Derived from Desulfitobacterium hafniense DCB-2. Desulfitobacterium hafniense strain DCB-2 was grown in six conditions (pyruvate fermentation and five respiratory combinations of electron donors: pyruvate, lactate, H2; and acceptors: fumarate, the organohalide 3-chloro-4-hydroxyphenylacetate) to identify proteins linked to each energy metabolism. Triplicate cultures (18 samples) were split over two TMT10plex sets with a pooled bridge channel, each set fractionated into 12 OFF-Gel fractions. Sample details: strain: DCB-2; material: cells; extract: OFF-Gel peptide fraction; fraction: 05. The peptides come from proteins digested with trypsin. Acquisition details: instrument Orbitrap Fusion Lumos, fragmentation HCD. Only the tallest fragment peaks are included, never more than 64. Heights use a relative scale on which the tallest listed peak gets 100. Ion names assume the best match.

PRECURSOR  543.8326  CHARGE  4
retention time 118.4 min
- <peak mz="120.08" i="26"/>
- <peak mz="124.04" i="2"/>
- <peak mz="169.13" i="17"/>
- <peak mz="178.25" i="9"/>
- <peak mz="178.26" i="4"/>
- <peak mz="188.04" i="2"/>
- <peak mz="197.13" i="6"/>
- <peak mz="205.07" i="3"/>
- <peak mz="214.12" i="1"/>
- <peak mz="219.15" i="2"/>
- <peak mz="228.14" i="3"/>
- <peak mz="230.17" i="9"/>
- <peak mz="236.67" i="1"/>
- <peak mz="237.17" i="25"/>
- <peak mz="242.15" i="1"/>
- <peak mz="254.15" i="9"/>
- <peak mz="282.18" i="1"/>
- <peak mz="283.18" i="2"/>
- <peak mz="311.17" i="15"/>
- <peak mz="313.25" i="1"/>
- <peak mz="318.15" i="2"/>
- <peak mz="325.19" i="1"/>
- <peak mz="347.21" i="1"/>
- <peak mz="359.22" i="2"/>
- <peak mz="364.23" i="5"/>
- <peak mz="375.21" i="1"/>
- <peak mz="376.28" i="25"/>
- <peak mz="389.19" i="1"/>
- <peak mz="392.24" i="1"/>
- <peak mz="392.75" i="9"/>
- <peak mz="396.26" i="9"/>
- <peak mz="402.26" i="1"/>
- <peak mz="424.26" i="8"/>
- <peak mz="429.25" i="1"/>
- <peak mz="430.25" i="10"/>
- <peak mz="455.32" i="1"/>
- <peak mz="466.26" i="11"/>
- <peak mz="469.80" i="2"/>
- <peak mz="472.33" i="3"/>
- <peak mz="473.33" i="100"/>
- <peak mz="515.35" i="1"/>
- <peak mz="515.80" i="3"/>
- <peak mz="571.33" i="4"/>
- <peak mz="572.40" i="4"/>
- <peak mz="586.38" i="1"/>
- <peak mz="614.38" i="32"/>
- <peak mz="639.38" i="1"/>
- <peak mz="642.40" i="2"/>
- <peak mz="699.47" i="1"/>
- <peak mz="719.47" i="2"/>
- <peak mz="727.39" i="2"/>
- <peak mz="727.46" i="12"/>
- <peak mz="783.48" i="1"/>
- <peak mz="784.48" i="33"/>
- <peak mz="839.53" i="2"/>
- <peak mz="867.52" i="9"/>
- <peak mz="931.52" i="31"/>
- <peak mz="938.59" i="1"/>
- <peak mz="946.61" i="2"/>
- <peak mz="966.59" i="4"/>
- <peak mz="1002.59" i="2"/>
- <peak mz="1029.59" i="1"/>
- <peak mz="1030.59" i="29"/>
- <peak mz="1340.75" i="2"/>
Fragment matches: F immonium = 120.08 | int(VP-CO) = 169.13 | int(VP) = 197.13 | int(GM(ox)) = 205.07 | int(VGG) = 214.12 | int(GGL) = 228.14 | intact tag = 230.17 | y(2)++ = 237.17 | int(ALG) = 242.15 | int(PVG) = 254.15 | int(PVGG) = 311.17 | int(LGM(ox)) = 318.15 | b(1) = 359.22 | int(GGLF) = 375.21 | y(1) = 376.28 | int(ALGM(ox)) = 389.19 | a(2) = 402.26 | int(PVGGL) = 424.26 | b(2) = 430.25 | y(2)-H2O = 455.32 | y(2) = 473.33 | a(3) = 515.35 | int(PVGGLF) = 571.33 | y(3) = 572.40 | a(4) = 586.38 | b(4) = 614.38 | a(5) = 699.47 | y(4) = 719.47 | b(5) = 727.46 | b(6) = 784.48 | b(7)-CH4SO = 867.52 | b(7) = 931.52 | y(7) = 946.61 | b(8)-CH4SO = 966.59 | a(8) = 1002.59 | b(8) = 1030.59 | b(12) = 1340.75
ID: (tmt)-EAIALGM(ox)VPVGGLFVPK(tmt) - very strong, 99%
Mods: a TMT 6/10/11-plex tag on the N-terminus, oxidation on M7 and a TMT 6/10/11-plex tag on K17 | Molecular formula: C96[13C]8H172N20[15N]2O25S | Mass error: +10.1 ppm | Cleavages seen: 13 of 16 | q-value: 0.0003 | Organism: Desulfitobacterium hafniense | Precursor neutral mass: 2171.301 Da | Order not fixed by the main ion series: I3-A4, P9-V10